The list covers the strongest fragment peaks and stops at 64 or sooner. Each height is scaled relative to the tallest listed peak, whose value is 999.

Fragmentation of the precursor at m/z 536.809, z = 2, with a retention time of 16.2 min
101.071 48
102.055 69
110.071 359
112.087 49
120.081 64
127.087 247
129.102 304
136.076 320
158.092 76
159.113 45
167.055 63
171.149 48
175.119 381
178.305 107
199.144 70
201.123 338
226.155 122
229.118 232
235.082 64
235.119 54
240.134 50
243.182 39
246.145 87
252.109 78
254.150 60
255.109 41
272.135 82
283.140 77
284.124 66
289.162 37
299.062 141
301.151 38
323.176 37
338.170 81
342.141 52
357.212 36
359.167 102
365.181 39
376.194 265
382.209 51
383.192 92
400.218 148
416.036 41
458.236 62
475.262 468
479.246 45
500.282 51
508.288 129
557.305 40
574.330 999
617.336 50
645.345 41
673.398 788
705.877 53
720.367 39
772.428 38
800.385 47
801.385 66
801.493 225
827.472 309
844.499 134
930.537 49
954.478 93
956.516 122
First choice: VEK(+43.01)VVVSNR
Confidence: 90%
Not ruled out: none
Modifications: carbamylation on K3; Monoisotopic mass: 1071.6037 Da; Intensity explained: 59%; Backbone bonds with an ion: 7 of 8; Neutral mass: 1071.603 Da; Order not shown by the fragments: V1-E2
Annotation: 102.055 imm(E), 112.087 imm(R-NH3), 158.092 y1-NH3, 171.149 internal VV-CO, 175.119 y1, 199.144 internal VV, 201.123 a2, 229.118 b2, 272.135 y2-NH3, 283.140 internal EK(+43.01)-H2O, 289.162 y2, 301.151 internal EK(+43.01), 359.167 y3-NH3, 376.194 y3, 382.209 b3-H2O, 383.192 b3-NH3, 400.218 b3, 458.236 y4-NH3, 475.262 y4, 557.305 y5-NH3, 574.330 y5, 673.398 y6, 827.472 y7-NH3, 844.499 y7, 956.516 y8-NH3

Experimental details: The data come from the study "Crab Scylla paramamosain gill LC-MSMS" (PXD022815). Sample origin: Scylla paramamosain. The proteins had been digested by trypsin. Instrument and fragmentation method: Orbitrap Fusion Lumos, HCD.